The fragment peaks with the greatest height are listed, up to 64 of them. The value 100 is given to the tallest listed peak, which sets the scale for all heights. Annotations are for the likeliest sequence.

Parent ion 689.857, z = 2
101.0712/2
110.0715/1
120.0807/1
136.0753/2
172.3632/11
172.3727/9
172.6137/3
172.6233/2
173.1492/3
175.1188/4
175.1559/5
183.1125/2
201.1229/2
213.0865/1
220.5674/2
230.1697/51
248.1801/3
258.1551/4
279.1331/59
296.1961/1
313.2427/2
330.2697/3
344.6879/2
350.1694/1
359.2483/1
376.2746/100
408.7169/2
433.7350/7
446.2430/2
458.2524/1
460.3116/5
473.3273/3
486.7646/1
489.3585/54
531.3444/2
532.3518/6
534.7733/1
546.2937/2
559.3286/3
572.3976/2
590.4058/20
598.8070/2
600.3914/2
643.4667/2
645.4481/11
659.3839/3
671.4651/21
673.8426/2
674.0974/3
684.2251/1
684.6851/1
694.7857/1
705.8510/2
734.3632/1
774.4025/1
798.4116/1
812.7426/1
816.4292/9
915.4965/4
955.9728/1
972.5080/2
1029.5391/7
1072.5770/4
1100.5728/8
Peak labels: 279.1331 -> y2, 350.1694 -> y3, 446.2430 -> b2, 559.3286 -> b3, 816.4292 -> b5, 915.4965 -> b6, 972.5080 -> b7, 1029.5391 -> b8, 1100.5728 -> b9, 798.4116 -> b5-H2O, 1072.5770 -> a9, 101.0712 -> immonium Q, 136.0753 -> immonium Y, 230.1697 -> cleaved tag
Proposed sequence: (+229.16)-SELEQVGGAPY [0.99]
Modified residues: a TMT 6/10/11-plex tag on the N-terminus
Cleavages seen: 7 of 10
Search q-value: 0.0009
Source protein: Replicative DNA helicase (dnaB, A0A6M4XFF4)
Organism: Oceanidesulfovibrio marinus
Specificity: one end was not made by the enzyme
Order not shown by the fragments: S1-E2, E4-Q5, P10-Y11

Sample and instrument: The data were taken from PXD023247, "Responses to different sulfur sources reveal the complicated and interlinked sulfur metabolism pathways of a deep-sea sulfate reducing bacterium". The sample analysed here came from Oceanidesulfovibrio marinus. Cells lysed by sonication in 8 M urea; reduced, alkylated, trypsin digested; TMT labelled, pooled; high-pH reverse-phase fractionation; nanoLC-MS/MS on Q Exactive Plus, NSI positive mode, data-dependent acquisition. Experimental condition: run type: fraction series; strain: CS1; material: cells. The peptides come from proteins digested with trypsin. Spectra were recorded on Q Exactive Plus using HCD fragmentation.